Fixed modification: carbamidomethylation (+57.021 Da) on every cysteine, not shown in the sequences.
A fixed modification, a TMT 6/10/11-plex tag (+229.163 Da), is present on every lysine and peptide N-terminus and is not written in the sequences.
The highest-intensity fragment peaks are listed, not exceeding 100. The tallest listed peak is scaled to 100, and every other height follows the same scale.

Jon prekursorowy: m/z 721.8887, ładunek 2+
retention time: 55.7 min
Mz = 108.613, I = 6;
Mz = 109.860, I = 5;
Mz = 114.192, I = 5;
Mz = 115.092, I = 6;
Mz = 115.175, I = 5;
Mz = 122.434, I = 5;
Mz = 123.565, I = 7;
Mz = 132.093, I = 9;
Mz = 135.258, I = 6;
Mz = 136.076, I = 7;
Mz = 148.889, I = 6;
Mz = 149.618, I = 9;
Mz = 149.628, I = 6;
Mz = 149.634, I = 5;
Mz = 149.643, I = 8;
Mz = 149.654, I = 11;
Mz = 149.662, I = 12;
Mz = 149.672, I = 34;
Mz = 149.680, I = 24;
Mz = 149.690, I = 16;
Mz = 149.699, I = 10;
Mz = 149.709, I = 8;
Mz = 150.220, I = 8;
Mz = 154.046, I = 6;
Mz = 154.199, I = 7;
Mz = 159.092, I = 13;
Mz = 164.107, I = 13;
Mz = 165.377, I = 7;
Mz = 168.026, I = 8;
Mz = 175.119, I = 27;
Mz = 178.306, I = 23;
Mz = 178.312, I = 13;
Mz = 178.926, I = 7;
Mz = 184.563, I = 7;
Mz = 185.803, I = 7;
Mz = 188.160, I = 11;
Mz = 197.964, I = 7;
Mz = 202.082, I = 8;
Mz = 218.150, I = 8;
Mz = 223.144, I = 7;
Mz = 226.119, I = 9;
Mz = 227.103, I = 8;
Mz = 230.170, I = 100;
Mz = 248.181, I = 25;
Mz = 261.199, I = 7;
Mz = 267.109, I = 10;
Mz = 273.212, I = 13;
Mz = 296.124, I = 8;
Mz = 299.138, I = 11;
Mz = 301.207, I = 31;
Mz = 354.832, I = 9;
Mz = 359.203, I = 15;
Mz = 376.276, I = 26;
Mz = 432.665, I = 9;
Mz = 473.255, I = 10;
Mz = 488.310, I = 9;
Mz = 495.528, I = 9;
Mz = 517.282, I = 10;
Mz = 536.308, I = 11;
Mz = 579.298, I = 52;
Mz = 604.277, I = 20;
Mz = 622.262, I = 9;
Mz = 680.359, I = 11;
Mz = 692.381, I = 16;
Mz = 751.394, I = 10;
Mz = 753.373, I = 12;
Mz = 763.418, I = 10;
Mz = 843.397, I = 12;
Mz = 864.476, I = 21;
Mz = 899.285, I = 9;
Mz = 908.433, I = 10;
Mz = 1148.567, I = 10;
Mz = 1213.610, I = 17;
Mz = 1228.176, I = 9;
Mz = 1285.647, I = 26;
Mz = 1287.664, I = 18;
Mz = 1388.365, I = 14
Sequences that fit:
1) AYDLAGSCK - secure, 99%
Modified residues: only the fixed ones | Formula: C57[13C]8H105N13[15N]2O19S | Explained intensity: 30% | Backbone bonds with an ion: 6 of 8 | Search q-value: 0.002 | Organism: Mus musculus | Observed mass: 1441.763 Da
Fragment assignments:
m/z 136.076: imm(Y)
m/z 230.170: intact tag
m/z 273.212: a1
m/z 301.207: b1
m/z 376.276: y1
m/z 536.308: y2
m/z 579.298: b3
m/z 680.359: y4
m/z 692.381: b4
m/z 751.394: y5
m/z 763.418: b5
m/z 864.476: y6

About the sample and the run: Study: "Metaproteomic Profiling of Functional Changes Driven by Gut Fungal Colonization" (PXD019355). Organism of origin: Mus musculus. Experimental condition: material: jejunal tissue. The protease used was trypsin. MS/MS on Orbitrap Fusion Lumos, fragmentation by HCD.